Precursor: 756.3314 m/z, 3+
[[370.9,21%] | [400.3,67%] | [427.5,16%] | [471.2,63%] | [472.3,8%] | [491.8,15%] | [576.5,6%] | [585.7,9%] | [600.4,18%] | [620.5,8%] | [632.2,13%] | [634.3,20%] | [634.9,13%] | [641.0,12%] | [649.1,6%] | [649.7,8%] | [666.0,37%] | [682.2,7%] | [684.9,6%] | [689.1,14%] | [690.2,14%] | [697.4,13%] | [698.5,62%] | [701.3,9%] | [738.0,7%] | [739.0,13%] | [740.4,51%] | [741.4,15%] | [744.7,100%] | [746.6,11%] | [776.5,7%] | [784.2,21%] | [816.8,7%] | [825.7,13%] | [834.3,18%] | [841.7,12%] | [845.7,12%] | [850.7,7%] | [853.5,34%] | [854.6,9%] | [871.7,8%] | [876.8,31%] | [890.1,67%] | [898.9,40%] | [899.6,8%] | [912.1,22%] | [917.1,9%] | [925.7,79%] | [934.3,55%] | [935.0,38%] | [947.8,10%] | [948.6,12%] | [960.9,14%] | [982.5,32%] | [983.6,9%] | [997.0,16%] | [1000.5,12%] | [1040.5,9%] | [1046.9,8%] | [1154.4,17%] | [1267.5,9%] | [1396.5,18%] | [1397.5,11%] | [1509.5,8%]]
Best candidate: GVT(+79.97)AASDEDNNIELGTEAPQR [medium]; or GVTAAS(+79.97)DEDNNIELGTEAPQR [very low]
The site of the modification is ambiguous.
Measured neutral mass: 2265.972 Da
Fragment assignments for the first candidate:
m/z 400.3: y3
m/z 471.2: y4
m/z 472.3: y4 isotope
m/z 585.7: b12-H3PO4 2+
m/z 600.4: y5
m/z 634.3: b12 2+
m/z 649.7: b13-H3PO4 2+
m/z 682.2: b7
m/z 701.3: y6
m/z 740.4: y7-H2O
m/z 741.4: y7-H2O isotope
m/z 834.3: b16 2+
m/z 850.7: y15 2+
m/z 853.5: y8-H2O
m/z 854.6: y8-H2O isotope
m/z 890.1: b17-H2O 2+
m/z 898.9: b17 2+
m/z 925.7: b18-H2O 2+
m/z 934.3: b18 2+
m/z 982.5: y9-H2O or b19 2+
m/z 1000.5: y9
m/z 1040.5: b10
m/z 1154.4: b11
m/z 1267.5: b12
m/z 1396.5: b13
m/z 1397.5: b13 isotope
m/z 1509.5: b14

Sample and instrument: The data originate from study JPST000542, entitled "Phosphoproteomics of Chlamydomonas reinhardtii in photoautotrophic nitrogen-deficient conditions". Conditions of this sample: organism: Chlamydomonas reinhardtii; material: cells; medium: photoautotrophic, nitrogen-deficient, air with 5% CO2. Digestion of the proteins employed trypsin. The peptides were measured on LTQ Orbitrap. The fragment scans are low resolution (about ±0.5 m/z).